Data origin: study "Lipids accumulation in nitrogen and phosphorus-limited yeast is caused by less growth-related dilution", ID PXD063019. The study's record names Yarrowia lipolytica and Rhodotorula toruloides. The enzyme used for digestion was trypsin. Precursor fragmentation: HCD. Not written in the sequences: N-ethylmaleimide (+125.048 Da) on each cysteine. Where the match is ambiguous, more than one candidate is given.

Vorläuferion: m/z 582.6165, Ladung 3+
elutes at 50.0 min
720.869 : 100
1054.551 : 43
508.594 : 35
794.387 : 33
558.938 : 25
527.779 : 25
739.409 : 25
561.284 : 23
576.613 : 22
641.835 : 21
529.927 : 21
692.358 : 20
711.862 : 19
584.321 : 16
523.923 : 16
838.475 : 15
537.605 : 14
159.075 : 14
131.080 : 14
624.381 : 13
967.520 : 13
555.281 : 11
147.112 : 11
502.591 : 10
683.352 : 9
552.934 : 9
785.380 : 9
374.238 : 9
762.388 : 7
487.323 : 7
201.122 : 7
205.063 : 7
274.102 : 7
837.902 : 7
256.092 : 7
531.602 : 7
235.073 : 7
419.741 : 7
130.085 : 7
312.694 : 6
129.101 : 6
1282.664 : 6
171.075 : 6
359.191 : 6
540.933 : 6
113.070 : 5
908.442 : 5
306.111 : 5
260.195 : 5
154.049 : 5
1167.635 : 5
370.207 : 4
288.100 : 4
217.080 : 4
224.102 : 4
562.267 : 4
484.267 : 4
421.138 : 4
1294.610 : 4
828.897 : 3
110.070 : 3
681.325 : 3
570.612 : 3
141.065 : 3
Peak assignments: y1 = 147.112 | y2 = 260.195 | y3 = 374.238 | y4 = 487.323 | y5 = 624.381 | y5^2 = 312.694 | y6 = 739.409 | y6^2 = 370.207 | y7 = 838.475 | y7^2 = 419.741 | y8 = 967.520 | y8^2 = 484.267 | y9 = 1054.551 | y9^2 = 527.779 | y10 = 1167.635 | y10^2 = 584.321 | y11 = 1282.664 | y11^2 = 641.835 | y12^2 = 692.358 | y13^2 = 720.869 | y14^2 = 794.387 | y14^3 = 529.927 | y15^2 = 837.902 | y15^3 = 558.938 | b2 = 159.075 | b3 = 306.111 | y1-H2O = 129.101 | y1-NH3 = 130.085 | y12-H2O^2 = 683.352 | y13-H2O^2 = 711.862 | y14-CH4SO^2 = 762.388 | y14-H2O^2 = 785.380 | y15-H2O^2 = 828.897 | b2-H2O = 141.065 | b3-H2O = 288.100 | a2 = 131.080 | prec-CH4SO^3 = 561.284 | prec-H2O^3 = 576.613 | int. IS = 201.122 | int. M[Oxidation]G = 205.063 | int. TD = 217.080 | int. SM[Oxidation] = 235.073 | int. GTD-H2O = 256.092 | int. GTD = 274.102 | int. M[Oxidation]GTD = 421.138 | imm. H = 110.070
Likeliest peptide: ASM[Oxidation]GTDISEVDHLNIK
Certainty: near certain
Error: -1.4 ppm
Matched intensity: 81%
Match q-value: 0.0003
Measured neutral mass: 1744.828 Da
Residues whose order the peaks leave open: none